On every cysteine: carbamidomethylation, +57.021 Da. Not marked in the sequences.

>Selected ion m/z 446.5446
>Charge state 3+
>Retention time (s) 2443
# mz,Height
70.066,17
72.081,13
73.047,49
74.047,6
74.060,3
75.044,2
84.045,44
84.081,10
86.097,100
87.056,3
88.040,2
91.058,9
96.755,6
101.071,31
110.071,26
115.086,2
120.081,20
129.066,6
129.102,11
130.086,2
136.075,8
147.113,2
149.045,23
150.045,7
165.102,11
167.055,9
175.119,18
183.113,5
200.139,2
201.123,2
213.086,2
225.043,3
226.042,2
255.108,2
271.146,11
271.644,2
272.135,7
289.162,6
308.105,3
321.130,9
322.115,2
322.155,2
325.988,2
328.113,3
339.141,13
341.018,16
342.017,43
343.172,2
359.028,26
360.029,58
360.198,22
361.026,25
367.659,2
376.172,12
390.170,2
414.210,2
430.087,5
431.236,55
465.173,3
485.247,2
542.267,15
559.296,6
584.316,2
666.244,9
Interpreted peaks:
  175.119 y_1
  289.162 y_2
  360.198 y_3
  431.236 y_4
  559.296 y_5
  339.141 b_3
  666.244 b_6
  390.170 b_7 2+
  272.135 y_2-NH3
  343.172 y_3-NH3
  414.210 y_4-NH3
  542.267 y_5-NH3
  321.130 b_3-H2O
  322.115 b_3-NH3
  328.113 int. PDD
  465.173 int. HPDD
  70.066 Imm-P
  84.045 Imm-Q-NH3
  86.097 Imm-L/I
  87.056 Imm-N
  88.040 Imm-D
  101.071 Imm-Q
  110.071 Imm-H
Top hit: SNHPDDLQAANR (confidence 0.99)
Molecular formula: C53H84N20O21 | Bond coverage: 7 of 11 | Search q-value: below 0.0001 | Protein match: VHS domain-containing protein (TRIADDRAFT_52898, B3RMR6) | Location: 197-208 | Order not fixed by the main ion series: S1-H3, P4-D6

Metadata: The sample was taken from Trichoplax sp. H2. Experimental condition: material: whole animals. Enzymatic digestion was performed using trypsin. Data were collected with HCD fragmentation on Q Exactive.